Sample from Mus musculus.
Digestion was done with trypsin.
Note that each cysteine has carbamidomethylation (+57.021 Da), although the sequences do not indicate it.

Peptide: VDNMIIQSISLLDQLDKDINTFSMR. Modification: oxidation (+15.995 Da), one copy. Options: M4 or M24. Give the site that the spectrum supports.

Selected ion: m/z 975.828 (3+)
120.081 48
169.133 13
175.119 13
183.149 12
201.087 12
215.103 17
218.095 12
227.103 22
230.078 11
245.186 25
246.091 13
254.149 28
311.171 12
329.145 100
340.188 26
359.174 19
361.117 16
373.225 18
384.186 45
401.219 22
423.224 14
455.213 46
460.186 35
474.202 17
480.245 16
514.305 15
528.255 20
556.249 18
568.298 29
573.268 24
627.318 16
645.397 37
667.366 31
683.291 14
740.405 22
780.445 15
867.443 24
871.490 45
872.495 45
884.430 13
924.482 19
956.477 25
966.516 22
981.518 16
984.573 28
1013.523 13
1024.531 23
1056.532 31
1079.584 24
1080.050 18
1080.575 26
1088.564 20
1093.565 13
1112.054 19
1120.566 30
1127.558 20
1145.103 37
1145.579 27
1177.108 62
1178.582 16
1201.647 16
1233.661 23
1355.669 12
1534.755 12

The site that agrees with b4 at 460.186, y18²⁺ at 1056.532 and y20²⁺ at 1177.108 is M24 and not M4. The modification is located at M24, i.e. VDNMIIQSISLLDQLDKDINTFSM[+15.9949]R.

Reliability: confident
Interpreted peaks:
329.15	b3
1177.11	y20²⁺
120.08	Imm-F
1145.10	y20-CH4SO²⁺
460.19	b4
1056.53	y18²⁺
1120.57	y19²⁺
956.48	y16²⁺
573.27	b5
1024.53	y18-CH4SO²⁺
1127.56	y9
1088.56	y19-CH4SO²⁺
924.48	y16-CH4SO²⁺
359.17	int. NMI
1112.05	y19-NH3²⁺
556.25	y4
215.10	b2
474.20	int. DNMI
1178.58	y10-CH4SO
361.12	int. DNM
884.43	y7
175.12	y1
1355.67	y11
1534.76	y13-CH4SO